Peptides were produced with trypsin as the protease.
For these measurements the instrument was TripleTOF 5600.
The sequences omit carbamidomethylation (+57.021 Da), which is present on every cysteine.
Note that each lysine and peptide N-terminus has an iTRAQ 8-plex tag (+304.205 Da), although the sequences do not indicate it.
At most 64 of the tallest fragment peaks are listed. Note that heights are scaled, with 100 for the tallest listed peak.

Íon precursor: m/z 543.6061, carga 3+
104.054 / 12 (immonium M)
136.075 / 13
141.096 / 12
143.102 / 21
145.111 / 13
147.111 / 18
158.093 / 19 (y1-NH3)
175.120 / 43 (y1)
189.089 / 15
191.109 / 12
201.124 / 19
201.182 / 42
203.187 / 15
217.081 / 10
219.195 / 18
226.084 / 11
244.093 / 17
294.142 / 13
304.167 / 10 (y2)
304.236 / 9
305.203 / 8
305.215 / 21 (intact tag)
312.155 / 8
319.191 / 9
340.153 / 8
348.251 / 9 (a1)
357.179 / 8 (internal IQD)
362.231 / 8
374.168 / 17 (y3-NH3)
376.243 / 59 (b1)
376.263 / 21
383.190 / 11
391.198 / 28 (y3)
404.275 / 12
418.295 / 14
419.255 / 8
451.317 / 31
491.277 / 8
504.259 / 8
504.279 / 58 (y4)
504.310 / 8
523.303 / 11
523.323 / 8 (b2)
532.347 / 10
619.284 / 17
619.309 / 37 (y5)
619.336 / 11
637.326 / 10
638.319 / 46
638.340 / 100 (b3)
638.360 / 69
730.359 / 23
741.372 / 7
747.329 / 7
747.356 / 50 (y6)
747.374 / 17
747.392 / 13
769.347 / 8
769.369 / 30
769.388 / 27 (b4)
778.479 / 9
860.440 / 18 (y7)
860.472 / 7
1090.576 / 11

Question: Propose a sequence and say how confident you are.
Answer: AFDMIQDLSER - 99%

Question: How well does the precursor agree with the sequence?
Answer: The theoretical value, m/z 543.6134, yields a relative error of -13.4 ppm.

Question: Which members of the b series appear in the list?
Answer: b1, b2, b3 and b4.

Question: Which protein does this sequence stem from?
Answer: Histidine kinase/HSP90-like ATPase domain-containing protein (Ahy_B05g076766, A0A444Z3X1), residues 474 to 484 (shared; other genes: 1).